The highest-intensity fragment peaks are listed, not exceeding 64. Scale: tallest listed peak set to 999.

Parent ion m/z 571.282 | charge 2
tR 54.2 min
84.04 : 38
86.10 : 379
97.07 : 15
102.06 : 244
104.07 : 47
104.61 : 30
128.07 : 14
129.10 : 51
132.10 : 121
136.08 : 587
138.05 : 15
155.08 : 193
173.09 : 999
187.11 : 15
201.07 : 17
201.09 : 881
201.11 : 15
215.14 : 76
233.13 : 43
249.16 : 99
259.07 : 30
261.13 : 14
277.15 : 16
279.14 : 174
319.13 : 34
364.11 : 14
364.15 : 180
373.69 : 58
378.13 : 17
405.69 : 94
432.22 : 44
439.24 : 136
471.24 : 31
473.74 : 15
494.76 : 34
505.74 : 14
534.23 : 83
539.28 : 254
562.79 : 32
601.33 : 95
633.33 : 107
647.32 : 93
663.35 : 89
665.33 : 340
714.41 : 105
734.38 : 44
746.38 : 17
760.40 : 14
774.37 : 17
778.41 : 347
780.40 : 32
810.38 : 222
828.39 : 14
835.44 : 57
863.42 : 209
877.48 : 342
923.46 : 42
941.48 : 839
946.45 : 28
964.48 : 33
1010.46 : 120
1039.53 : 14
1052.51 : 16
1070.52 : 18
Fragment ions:
ion	m/z
y1 +L	132.10
y2 +M[Oxidation]	279.14
y5 +RTE	665.33
y6 +I	778.41
y7 +Y	941.48
y7^2	471.24
y8 +E	1070.52
b2 +AE	201.09
b3 +Y	364.15
b5 +IR	633.33
b6 +T	734.38
b7 +E	863.42
b7^2	432.22
b8 +M[Oxidation]	1010.46
b8^2	505.74
y2-CH4SO	215.14
y2-H2O	261.13
y5-CH4SO	601.33
y5-H2O	647.32
y6-H2O	760.40
y7-CH4SO	877.48
y7-H2O	923.46
y7-CH4SO^2	439.24
y8-H2O	1052.51
a2	173.09
a7	835.44
p-CH4SO^2	539.28
int YI-CO	249.16
int YI	277.15
int TEM[Oxidation]	378.13
int RTEM[Oxidation]	534.23
immonium E-H2O	84.04
immonium L/I	86.10
immonium E	102.06
immonium Y	136.08
ID: AEYIRTEM[Oxidation]L
Match probability: 99%
Formula: C49H80N12O17S
Calculated monoisotopic mass: 1140.5485 Da
Source protein: Dynein axonemal heavy chain 17 (DNAH17, Q9UFH2)
Location: 4108-4116
Organism: Homo sapiens
Observed mass: 1140.549 Da
Order not shown by the fragments: none

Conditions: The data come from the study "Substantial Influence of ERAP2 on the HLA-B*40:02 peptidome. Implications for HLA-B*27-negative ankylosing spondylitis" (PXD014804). In terms of species, the sample is from Homo sapiens. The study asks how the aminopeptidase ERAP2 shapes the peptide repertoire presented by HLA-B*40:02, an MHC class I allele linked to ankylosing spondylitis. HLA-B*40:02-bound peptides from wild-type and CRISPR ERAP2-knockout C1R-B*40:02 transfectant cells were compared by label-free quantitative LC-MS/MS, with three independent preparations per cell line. Recorded for this sample: strain: HMy2.C1R transfected with HLA-B*40:02; material: B lymphoblastoid cells; extract: HLA class I-bound peptides (W6/32 immunoaffinity, acid elution). The experiment did not involve protease digestion of the sample. These are HCD spectra acquired on Q Exactive.